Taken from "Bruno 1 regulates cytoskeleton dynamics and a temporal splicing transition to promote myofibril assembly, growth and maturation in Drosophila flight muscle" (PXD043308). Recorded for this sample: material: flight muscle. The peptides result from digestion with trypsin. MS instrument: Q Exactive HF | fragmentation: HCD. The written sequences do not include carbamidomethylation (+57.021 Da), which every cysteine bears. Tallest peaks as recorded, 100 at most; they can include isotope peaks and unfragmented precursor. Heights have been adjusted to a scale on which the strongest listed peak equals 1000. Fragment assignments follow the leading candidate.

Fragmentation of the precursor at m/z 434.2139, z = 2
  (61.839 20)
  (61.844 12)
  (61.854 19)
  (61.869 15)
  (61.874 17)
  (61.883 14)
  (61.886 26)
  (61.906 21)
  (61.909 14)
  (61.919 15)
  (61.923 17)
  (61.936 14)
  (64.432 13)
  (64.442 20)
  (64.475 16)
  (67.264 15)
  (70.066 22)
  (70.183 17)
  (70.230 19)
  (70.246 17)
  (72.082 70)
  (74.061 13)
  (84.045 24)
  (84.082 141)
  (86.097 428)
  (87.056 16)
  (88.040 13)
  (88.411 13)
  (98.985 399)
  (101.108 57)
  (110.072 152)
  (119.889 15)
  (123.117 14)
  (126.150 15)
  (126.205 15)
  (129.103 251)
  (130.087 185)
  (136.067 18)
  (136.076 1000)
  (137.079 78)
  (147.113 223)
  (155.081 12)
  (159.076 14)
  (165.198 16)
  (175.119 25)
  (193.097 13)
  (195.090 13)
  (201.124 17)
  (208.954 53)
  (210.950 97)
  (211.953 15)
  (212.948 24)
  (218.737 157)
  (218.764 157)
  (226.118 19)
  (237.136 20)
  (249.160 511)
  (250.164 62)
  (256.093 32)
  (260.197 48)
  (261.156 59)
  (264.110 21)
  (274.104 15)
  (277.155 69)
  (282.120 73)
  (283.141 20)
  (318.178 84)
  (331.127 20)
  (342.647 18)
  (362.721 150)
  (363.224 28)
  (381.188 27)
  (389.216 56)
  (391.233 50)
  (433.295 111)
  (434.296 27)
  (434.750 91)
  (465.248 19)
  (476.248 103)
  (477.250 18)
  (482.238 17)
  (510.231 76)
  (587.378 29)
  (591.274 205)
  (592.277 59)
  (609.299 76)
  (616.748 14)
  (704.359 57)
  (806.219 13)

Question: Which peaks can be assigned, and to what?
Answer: 147.11: y1 | 261.16: y2 | 318.18: y3 | 389.22: y4 | 476.25: y5 | 591.27: y6 | 704.36: y7 | 277.16: b2 | 129.10: y1-H2O | 130.09: y1-NH3 | 249.16: a2 | 159.08: internal SA | 256.09: internal DSA-H2O | 274.10: internal DSA | 331.13: internal DSAG | 84.08: immonium K-NH3 | 86.10: immonium L/I | 87.06: immonium N | 88.04: immonium D | 101.11: immonium K | 136.08: immonium Y | 137.08: immonium Y M+1 | 250.16: a2 M+1 | 477.25: y5 M+1 | 592.28: y6 M+1

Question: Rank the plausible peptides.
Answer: YLDSAGNK (near certain)
Likely co-fragmented peptide: SGHVEVIK, charge 2, m/z 434.75; its peaks: 260.20: y2 | 282.12: b3 | 381.19: b4 | 510.23: b5 | 587.38: y5 | 609.30: b6